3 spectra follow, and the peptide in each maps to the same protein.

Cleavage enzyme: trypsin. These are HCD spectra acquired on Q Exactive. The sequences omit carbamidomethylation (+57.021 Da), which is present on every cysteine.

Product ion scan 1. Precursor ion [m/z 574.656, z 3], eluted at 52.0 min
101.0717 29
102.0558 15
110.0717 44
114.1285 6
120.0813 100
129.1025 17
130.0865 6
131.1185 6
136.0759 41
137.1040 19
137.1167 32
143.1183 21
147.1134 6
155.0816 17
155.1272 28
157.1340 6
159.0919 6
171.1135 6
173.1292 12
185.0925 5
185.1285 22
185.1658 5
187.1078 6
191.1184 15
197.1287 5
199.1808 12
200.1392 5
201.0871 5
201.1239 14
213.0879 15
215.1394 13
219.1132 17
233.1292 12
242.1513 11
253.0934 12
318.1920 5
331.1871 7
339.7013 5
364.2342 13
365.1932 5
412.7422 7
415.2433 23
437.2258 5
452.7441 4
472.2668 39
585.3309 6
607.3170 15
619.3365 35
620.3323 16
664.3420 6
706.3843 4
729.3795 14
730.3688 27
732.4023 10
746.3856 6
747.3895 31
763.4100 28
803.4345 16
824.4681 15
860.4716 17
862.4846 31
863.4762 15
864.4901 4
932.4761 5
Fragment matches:
155.13 → y1 +K(+8.01)
318.19 → y2 +Y
415.24 → y3 +P
472.27 → y4 +G
619.34 → y5 +F
747.39 → y6 +Q
860.47 → y7 +I
364.23 → b3 +LLH
607.32 → b5 +DQ
706.38 → b6 +V
763.41 → b7 +G
862.48 → b8 +V
137.12 → y1-18
730.37 → y6-17
746.39 → b7-17
199.18 → a2
155.08 → internal GP
242.15 → internal IQ
253.09 → internal HD
101.07 → Q immonium
110.07 → H immonium
120.08 → F immonium
136.08 → Y immonium
Peptide: LLHDQVGVIQFGPYK(+8.01) (99%)

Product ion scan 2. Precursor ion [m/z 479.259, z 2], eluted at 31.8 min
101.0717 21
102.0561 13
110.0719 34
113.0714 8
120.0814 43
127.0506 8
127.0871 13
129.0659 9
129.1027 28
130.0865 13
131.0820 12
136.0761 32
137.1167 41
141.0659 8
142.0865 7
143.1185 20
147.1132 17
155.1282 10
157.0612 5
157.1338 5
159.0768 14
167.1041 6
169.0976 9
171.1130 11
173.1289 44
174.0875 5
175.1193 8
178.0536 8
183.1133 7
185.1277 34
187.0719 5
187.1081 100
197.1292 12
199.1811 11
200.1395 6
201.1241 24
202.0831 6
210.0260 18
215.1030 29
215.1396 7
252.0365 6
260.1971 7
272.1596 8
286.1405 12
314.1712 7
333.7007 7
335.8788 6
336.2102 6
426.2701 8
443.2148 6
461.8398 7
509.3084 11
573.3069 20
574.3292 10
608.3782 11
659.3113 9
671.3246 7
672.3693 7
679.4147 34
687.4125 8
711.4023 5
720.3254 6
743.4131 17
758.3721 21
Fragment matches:
185.13 → y1 +R(+10.01)
426.27 → y3 +QL
573.31 → y4 +M(+15.99)
672.37 → y5 +V
743.41 → y6 +A
215.10 → b2 +DV
286.14 → b3 +A
509.31 → y4-64
608.38 → y5-64
679.41 → y6-64
187.11 → a2
101.07 → Q immonium
Peptide: DVAVM(+15.99)QLR(+10.01) (99%)

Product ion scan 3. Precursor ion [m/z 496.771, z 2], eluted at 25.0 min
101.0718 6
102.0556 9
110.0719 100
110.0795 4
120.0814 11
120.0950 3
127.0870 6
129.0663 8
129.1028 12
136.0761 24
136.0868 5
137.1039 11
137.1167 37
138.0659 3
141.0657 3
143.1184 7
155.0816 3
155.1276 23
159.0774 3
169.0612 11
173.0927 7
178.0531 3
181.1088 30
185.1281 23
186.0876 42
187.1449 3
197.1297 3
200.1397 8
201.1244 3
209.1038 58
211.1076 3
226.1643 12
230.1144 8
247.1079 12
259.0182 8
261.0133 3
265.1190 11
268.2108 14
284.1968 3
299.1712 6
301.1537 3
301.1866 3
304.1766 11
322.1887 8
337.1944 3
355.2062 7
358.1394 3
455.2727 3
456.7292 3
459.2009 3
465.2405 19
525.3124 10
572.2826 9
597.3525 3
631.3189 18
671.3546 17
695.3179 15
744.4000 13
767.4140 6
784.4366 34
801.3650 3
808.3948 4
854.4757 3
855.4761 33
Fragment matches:
185.13 → y1 +R(+10.01)
299.17 → y2 +N
459.20 → y3 +C
572.28 → y4 +I
671.35 → y5 +V
784.44 → y6 +I
855.48 → y7 +A
209.10 → b2 +HA
322.19 → b3 +I
767.41 → y6-17
304.18 → b3-18
181.11 → a2
284.20 → internal AIV
110.07 → H immonium
Peptide: HAIVICNR(+10.01) (99%)

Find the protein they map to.
Coatomer subunit alpha (COPA, P53621, Homo sapiens).

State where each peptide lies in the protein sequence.
DVAVMQLR (351-358), HAIVICNR (509-516), LLHDQVGVIQFGPYK (942-956).

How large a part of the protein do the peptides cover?
covered=31; length=1224 residues; coverage=3%